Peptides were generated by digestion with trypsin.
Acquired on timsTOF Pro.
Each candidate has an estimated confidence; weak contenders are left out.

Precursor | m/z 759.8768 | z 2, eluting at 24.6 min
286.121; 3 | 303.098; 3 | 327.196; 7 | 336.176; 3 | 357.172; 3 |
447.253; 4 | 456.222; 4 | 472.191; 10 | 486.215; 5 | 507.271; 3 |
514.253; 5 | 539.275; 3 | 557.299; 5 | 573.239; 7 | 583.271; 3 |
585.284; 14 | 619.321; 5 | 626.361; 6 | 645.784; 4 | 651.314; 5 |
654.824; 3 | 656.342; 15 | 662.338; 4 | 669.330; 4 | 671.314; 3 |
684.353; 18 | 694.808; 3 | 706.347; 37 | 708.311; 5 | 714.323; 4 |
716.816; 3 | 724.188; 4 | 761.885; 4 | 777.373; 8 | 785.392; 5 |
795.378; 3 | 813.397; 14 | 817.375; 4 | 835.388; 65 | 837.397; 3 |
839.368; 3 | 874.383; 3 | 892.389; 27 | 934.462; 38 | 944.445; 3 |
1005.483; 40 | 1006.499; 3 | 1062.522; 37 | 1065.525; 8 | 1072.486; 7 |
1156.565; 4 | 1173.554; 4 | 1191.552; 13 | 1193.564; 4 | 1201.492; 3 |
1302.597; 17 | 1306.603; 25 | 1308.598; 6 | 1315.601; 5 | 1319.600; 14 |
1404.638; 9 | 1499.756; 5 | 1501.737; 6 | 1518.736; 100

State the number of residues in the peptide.
Number of residues: 15.

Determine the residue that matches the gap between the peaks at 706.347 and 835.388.
That is a gap of 129.041, so it matches glutamate (E) (residue mass 129.043).

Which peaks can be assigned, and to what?
b5 514.253 | b6 585.284 | y6 619.321 | b7 684.353 | y14-17^2 694.808 | y7 706.347 | b8-18 795.378 | b8 813.397 | y8-18 817.375 | y8 835.388 | y9 934.462 | y11 1062.522 | y12-18 1173.554 | y12 1191.552 | y13 1306.603 | b13 1315.601 | parent 1518.736

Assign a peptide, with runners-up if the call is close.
{"LVDEGAVESNGLMGK": "secure, 99%"}
Likely co-fragmented peptide: VVQWLDDSQQATK, 2+, precursor 759.38. Ions: y4 447.253 | b5 626.361 | y7 777.373 | y9 1005.483